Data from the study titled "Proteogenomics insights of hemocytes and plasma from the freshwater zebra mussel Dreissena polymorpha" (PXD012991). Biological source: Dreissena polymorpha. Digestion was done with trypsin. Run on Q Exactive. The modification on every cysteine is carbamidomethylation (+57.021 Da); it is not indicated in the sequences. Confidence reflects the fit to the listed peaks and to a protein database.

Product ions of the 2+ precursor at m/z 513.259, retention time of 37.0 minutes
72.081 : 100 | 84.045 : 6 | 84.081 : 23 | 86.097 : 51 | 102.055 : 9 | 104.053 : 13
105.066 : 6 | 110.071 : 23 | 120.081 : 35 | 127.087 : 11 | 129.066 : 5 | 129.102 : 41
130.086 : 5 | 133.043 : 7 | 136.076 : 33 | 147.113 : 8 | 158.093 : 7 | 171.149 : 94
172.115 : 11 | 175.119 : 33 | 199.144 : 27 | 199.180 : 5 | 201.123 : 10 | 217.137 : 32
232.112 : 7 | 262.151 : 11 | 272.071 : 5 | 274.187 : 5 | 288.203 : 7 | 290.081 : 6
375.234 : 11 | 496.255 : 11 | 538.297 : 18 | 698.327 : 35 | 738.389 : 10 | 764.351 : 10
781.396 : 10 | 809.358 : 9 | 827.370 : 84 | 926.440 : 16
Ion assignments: 175.119 [y1] | 288.203 [y2] | 375.234 [y3] | 538.297 [y4] | 698.327 [y5] | 827.370 [y6] | 926.440 [y7] | 199.144 [b2] | 158.093 [y1-NH3] | 809.358 [y6-H2O] | 171.149 [a2] | 201.123 [internal SL] | 272.071 [internal EC-H2O] | 290.081 [internal EC] | 72.081 [imm V] | 84.045 [imm E-H2O] | 86.097 [imm L/I] | 102.055 [imm E] | 133.043 [imm C(cam)] | 136.076 [imm Y]
Suggested sequence: VVECYSLR
Confidence: firm, 99%
Mods: only the fixed ones
Theoretical neutral mass: 1024.5012 Da
Explained intensity: 67%
Bonds covered: 7 of 7
From protein: non-specific serine/threonine protein kinase (DPMN_005434, A0A9D4MQ90)
Protein positions: 39-46
Species: Dreissena polymorpha
Measured neutral mass: 1024.503 Da
Order not fixed by the main ion series: none